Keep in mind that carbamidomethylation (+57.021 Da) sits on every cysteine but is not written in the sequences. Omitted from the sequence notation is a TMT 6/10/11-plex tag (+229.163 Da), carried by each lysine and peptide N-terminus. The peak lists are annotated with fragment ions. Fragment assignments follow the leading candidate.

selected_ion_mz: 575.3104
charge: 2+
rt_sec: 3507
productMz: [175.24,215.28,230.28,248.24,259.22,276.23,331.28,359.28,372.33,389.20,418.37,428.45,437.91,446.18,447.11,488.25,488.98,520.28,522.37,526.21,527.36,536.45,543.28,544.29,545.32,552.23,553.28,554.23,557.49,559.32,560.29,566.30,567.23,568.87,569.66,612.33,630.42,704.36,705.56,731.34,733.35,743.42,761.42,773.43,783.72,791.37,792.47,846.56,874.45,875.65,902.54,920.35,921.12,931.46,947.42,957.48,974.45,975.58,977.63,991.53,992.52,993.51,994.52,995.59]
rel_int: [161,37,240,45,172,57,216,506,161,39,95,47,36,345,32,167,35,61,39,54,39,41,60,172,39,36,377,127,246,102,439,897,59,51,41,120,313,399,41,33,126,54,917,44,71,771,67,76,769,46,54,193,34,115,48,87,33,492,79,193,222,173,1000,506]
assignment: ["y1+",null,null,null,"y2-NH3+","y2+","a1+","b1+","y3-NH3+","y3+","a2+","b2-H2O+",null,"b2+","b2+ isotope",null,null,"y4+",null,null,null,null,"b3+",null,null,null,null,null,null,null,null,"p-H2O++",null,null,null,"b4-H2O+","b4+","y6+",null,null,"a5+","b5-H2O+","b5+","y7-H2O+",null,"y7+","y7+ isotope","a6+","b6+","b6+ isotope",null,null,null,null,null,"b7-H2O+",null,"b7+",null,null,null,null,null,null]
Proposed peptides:
  ESPSMLTR	0.99
Modifications: only the fixed ones; Precursor error: -0.0 ppm; Explained intensity: 58%; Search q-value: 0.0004; Protein: DNA-directed RNA polymerase III subunit RPC3 (PAPYR_3445, A0ABQ8URR7); Protein positions: 392-399; Organism: Paratrimastix pyriformis; Order not shown by the fragments: none

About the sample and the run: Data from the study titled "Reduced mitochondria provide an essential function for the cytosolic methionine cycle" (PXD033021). Sample origin: Paratrimastix pyriformis. The sample: material: cells; tmt channels: differential centrifugation subcellular fractions (LOPIT). Protein cleavage by trypsin. MS/MS on Orbitrap Fusion, fragmentation by CID. Fragment tolerance: 0.5 m/z.